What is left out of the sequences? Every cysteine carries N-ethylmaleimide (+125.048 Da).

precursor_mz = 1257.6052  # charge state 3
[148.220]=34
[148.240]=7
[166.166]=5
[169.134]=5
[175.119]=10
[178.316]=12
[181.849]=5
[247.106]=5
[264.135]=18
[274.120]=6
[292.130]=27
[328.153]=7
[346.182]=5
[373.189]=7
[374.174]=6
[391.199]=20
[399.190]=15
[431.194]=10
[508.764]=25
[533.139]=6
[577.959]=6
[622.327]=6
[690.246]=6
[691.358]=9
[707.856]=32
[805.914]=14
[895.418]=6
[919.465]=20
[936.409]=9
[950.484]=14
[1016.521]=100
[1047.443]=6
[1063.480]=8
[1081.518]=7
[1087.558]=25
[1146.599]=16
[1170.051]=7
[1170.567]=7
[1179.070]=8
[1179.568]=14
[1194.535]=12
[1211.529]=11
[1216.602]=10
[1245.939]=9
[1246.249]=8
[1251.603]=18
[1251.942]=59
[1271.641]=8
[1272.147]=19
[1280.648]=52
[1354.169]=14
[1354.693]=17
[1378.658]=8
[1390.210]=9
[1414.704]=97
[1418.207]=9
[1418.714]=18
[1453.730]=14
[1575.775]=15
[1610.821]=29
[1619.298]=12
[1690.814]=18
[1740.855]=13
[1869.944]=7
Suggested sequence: QYVGSSGGEAGAFPGQGHTLTGTPVPTEAPPAEANYVR
Estimated probability: 90%
Molecular formula: C165H248N46O56
Calculated monoisotopic mass: 3769.7972 Da
Explained intensity: 75%
Bonds covered: 15 of 37
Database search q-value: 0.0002
Protein's organism: Rhodotorula toruloides
Matched peaks:
[148.220]=34 unknown
[148.240]=7 unknown
[166.166]=5 unknown
[169.134]=5 unknown
[175.119]=10 y1
[178.316]=12 unknown
[181.849]=5 unknown
[247.106]=5 unknown
[264.135]=18 a2
[274.120]=6 b2-H2O
[292.130]=27 b2
[328.153]=7 internal PTE
[346.182]=5 unknown
[373.189]=7 b3-H2O
[374.174]=6 b3-NH3
[391.199]=20 b3
[399.190]=15 internal PTEA
[431.194]=10 b4-NH3
[508.764]=25 y9^2
[533.139]=6 unknown
[577.959]=6 unknown
[622.327]=6 y5
[690.246]=6 unknown
[691.358]=9 unknown
[707.856]=32 y13^2
[805.914]=14 y15^2
[895.418]=6 unknown
[919.465]=20 y8
[936.409]=9 b10
[950.484]=14 unknown
[1016.521]=100 y9
[1047.443]=6 b12-NH3
[1063.480]=8 unknown
[1081.518]=7 unknown
[1087.558]=25 y10
[1146.599]=16 unknown
[1170.051]=7 b25-H2O^2
[1170.567]=7 unknown
[1179.070]=8 b25^2
[1179.568]=14 b25^2+i
[1194.535]=12 unknown
[1211.529]=11 b13
[1216.602]=10 y11
[1245.939]=9 unknown
[1246.249]=8 unknown
[1251.603]=18 parent-H2O^3
[1251.942]=59 parent-NH3^3
[1271.641]=8 y25-H2O^2
[1272.147]=19 y25-NH3^2
[1280.648]=52 y25^2
[1354.169]=14 y26^2
[1354.693]=17 unknown
[1378.658]=8 unknown
[1390.210]=9 unknown
[1414.704]=97 y13
[1418.207]=9 y28^2
[1418.714]=18 y28^2+i
[1453.730]=14 y29^2
[1575.775]=15 unknown
[1610.821]=29 y15
[1619.298]=12 unknown
[1690.814]=18 y35^2
[1740.855]=13 unknown
[1869.944]=7 y18

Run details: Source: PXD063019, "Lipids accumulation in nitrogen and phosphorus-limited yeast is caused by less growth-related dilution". The study covers Yarrowia lipolytica and Rhodotorula toruloides. Recorded for this sample: strain: IFO0880; material: cells; method: label-free data-dependent acquisition, Orbitrap Fusion Lumos. The digesting enzyme was trypsin. The method of fragmentation was HCD.